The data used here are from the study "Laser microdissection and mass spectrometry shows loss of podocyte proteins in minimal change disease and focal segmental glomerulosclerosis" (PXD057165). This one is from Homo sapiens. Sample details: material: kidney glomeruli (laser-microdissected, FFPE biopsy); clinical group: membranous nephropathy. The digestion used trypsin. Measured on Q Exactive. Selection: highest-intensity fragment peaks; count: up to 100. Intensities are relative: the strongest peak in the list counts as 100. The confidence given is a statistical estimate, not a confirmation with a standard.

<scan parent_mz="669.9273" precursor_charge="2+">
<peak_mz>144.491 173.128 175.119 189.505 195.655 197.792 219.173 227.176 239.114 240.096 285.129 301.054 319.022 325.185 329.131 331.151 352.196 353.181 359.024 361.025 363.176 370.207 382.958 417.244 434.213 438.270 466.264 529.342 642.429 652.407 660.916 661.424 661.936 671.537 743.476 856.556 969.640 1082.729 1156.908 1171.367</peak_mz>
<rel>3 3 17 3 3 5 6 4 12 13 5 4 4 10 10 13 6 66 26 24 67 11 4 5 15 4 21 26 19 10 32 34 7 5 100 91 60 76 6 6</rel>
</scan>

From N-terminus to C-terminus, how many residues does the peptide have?
11 residues long.

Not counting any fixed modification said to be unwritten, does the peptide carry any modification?
None to report.

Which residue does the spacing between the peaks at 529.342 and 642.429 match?
Between the peaks lies a gap of 113.087, matching leucine or isoleucine (L/I), for which the residue mass is 113.084.

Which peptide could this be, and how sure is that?
QQLLLTLLLQR [almost certain, 99%]

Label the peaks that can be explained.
{"175.119": "y1", "227.176": "internal-LL", "239.114": "b2-18", "240.096": "b2-17", "352.196": "b3-18", "353.181": "b3-17", "370.207": "b3", "466.264": "b4-17", "529.342": "y4", "642.429": "y5", "660.916": "p-18^2", "661.424": "p-17^2", "743.476": "y6", "856.556": "y7", "969.640": "y8", "1082.729": "y9"}

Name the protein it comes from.
Nesprin-2 (SYNE2, Q8WXH0), residues 3524 to 3534.